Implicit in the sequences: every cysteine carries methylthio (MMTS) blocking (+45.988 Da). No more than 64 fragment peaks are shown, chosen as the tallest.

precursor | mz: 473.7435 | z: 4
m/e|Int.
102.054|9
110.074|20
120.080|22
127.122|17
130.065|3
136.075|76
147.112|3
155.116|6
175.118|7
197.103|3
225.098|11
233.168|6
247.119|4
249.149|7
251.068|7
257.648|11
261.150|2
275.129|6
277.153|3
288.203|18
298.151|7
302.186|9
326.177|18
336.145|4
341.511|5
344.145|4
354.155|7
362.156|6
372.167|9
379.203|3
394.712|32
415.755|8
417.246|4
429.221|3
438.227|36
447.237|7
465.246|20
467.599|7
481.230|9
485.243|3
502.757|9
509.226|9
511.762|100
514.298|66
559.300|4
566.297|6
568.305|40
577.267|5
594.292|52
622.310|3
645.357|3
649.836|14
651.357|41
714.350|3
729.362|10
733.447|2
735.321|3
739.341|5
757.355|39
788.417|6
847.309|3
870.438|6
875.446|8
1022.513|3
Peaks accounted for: 175.118: y1, 288.203: y2, 417.246: y3, 514.298: y4, 651.357: y5, 788.417: y6, 394.712: y6++, 875.446: y7, 438.227: y7++, 1022.513: y8, 511.762: y8++, 341.511: y8+++, 568.305: y9++, 379.203: y9+++, 649.836: y10++, 714.350: y11++, 155.116: b1, 302.186: b2, 465.246: b3, 594.292: b4, 757.355: b5, 870.438: b6, 429.221: y7-H2O++, 502.757: y8-H2O++, 559.300: y9-H2O++, 447.237: b3-H2O, 577.267: b4-NH3, 739.341: b5-H2O, 127.122: a1, 566.297: a4, 729.362: a5, 197.103: internal-SH-CO, 225.098: internal-SH, 277.153: internal-YL, 344.145: internal-SHH-H2O, 354.155: internal-FSH-H2O, 362.156: internal-SHH, 372.167: internal-FSH, 509.226: internal-FSHH, 102.054: imm. E, 120.080: imm. F, 136.075: imm. Y
Putative peptide: (+26.02)-KFYEYLFSHHPELR
Posterior probability: 0.90
Monoisotopic mass: 1890.9417 Da
Intensity explained: 84%
Backbone bonds with an ion: 13 of 13

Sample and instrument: The sample material stems from Heligmosomoides polygyrus bakeri. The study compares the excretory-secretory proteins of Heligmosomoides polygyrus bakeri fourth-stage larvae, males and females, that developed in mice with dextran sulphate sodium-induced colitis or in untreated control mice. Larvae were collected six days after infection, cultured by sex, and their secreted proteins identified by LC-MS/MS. Conditions of this sample: material: excretory-secretory products; time: L4 stage (6 days post infection). Cleavage enzyme: trypsin. Instrument of acquisition: LTQ Orbitrap Elite.